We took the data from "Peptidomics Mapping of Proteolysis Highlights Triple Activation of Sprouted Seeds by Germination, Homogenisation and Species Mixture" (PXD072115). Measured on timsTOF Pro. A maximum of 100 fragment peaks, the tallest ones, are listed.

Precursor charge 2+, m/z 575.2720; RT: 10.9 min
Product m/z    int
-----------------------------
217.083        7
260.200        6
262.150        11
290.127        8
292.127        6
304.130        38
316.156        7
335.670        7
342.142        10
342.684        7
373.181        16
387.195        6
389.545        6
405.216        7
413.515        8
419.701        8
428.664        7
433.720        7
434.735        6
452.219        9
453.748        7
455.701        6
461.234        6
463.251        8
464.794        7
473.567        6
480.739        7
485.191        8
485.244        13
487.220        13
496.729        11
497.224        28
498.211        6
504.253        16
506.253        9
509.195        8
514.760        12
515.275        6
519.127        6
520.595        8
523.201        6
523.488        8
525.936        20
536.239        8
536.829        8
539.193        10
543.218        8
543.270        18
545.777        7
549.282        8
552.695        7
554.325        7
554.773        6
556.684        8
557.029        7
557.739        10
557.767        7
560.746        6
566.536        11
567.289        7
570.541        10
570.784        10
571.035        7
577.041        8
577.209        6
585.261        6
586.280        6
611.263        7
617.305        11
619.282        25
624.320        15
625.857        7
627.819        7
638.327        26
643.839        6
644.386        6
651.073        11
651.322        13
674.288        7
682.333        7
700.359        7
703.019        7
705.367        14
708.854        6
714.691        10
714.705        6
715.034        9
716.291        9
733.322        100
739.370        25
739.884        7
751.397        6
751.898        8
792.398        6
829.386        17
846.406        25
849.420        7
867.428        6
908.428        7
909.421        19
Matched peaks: 262.150 y_2+, 304.130 b_3+, 373.181 y_3-NH3+, 487.220 y_4-NH3+, 497.224 y_8++, 504.253 y_4+, 543.270 precursor-CH4SO++, 619.282 y_5+, 716.291 y_6-NH3+, 733.322 y_6+, 829.386 y_7-NH3+, 846.406 y_7+
Proposed sequence: GVM(+15.99)INDNQSR
Confidence: about even, 50%
Close rivals: GVM(+15.99)LNDNQSR (about even, 50%)
The sequence fits with Ile and with Leu.